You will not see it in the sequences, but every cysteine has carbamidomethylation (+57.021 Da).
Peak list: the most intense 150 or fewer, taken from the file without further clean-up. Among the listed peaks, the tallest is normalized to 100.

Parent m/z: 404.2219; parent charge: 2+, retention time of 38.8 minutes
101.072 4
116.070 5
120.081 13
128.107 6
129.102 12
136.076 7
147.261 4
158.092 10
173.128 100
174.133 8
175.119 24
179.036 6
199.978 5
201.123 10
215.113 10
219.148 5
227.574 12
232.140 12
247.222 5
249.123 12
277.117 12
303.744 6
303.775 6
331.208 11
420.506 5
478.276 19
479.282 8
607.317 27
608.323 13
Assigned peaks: [(175.119, "y(1) +R"), (232.140, "y(2) +G"), (331.208, "y(3) +V"), (478.276, "y(4) +F"), (607.317, "y(5) +E"), (201.123, "b(2) +SL"), (158.092, "y(1)-NH3"), (215.113, "y(2)-NH3"), (173.128, "a(2)"), (249.123, "int(EF-CO)"), (277.117, "int(EF)"), (120.081, "Imm-F"), (174.133, "a(2)+i"), (479.282, "y(4)+i"), (608.323, "y(5)+i")]
Peptide call: SLEFVGR - firm
Mods: none; Calculated mass: 806.4287 Da; Matched intensity: 76%; Bond coverage: 5 of 6; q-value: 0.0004; Residues whose order the peaks leave open: S1-L2

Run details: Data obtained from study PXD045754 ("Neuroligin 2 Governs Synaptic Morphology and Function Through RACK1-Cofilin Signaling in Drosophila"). In terms of species, the sample is from Drosophila melanogaster. Conditions of this sample: extract: affinity pull-down. Protease: trypsin. Spectra were recorded on Q Exactive using HCD fragmentation.